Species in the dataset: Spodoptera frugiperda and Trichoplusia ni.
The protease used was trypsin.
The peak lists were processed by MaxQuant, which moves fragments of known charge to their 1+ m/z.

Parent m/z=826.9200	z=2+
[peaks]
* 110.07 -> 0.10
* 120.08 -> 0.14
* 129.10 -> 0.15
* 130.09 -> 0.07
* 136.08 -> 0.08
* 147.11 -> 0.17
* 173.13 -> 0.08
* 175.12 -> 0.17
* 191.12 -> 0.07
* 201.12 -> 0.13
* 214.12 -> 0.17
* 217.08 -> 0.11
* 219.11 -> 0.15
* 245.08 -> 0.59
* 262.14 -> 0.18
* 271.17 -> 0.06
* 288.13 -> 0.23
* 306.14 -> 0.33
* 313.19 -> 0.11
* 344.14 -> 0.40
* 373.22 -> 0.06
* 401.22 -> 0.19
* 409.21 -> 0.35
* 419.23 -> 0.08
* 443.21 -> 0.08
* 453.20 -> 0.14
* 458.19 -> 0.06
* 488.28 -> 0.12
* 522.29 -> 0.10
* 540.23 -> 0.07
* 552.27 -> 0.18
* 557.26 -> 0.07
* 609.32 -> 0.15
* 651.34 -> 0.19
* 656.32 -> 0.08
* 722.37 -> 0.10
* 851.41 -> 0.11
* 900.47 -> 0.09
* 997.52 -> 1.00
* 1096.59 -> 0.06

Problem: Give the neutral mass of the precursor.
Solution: 1651.825 Da [(m/z − 1.00728) × 2].

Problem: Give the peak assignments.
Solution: 997.52 y9 | 245.08 b2 | 344.14 b3 | 651.34 internal-PPEEVV | 552.27 internal-PPEEV | 214.12 internal-VN | 147.11 y1 | 129.10 y1-H2O | 453.20 internal-PPEE | 217.08 a2 | 313.19 internal-VVN | 900.47 y8 | 443.21 b4 | 656.32 b6 | 540.23 b5-NH3 | 130.09 y1-NH3 | 557.26 b5 | 1096.59 y10

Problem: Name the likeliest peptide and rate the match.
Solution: DEVVNVPPEEVVAEK (secure, 99%)

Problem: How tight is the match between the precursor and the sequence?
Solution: The calculated m/z equals 826.9225; accordingly, the error equals -3.0 ppm.

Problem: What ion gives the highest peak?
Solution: m/z 997.52 is identified as y9, representing the last 9 residues (PPEEVVAEK), charge 1+.

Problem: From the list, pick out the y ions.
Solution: y1, y8, y9 and y10.

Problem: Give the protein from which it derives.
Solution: Cilia- and flagella-associated protein 36 (LOC118282047, A0A9R0EVZ3, Spodoptera frugiperda), residues 188 to 202; number of other genes with the same peptide: 2.